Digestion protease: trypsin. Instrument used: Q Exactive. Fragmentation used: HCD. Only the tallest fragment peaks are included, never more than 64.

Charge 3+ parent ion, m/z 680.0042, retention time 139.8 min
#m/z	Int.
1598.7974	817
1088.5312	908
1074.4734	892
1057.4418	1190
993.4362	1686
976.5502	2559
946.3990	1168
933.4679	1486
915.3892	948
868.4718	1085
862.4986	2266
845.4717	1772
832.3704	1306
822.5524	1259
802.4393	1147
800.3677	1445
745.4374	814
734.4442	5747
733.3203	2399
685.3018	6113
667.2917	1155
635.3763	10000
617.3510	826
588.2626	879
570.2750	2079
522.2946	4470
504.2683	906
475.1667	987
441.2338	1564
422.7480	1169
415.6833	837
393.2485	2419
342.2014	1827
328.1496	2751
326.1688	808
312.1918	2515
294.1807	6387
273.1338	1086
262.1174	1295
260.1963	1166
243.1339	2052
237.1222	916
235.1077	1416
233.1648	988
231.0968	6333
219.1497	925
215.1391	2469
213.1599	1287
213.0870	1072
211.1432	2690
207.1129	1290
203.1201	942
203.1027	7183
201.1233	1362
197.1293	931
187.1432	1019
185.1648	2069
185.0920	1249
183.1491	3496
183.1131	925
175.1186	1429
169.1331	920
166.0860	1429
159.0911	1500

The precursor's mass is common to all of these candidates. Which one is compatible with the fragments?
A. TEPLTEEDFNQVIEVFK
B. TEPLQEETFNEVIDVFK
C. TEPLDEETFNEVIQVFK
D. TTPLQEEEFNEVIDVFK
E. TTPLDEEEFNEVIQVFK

A, namely TEPLTEEDFNQVIEVFK. The matched b and y ions number 13 for A, 6 for B, 10 for C, 4 for D and 7 for E.

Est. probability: 0.99
Ions assigned: {"internal PL-CO": 183.1491, "internal VI-CO": 185.1648, "internal LT-CO": 187.1432, "y3 2+": 197.1293, "a2": 203.1027, "internal PL": 211.1432, "b2-H2O": 213.0870, "internal VI": 213.1599, "internal LT": 215.1391, "b2": 231.0968, "internal IE": 243.1339, "internal FN": 262.1174, "y2": 294.1807, "internal PLT": 312.1918, "b3": 328.1496, "internal VIE": 342.2014, "y3": 393.2485, "y7-H2O 2+": 422.7480, "b4": 441.2338, "internal TEED": 475.1667, "y4": 522.2946, "internal PLTEE": 570.2750, "y5": 635.3763, "internal PLTEED": 685.3018, "y6": 734.4442, "b7": 800.3677, "y7-NH3": 845.4717, "y7": 862.4986, "b8": 915.3892, "y8": 976.5502}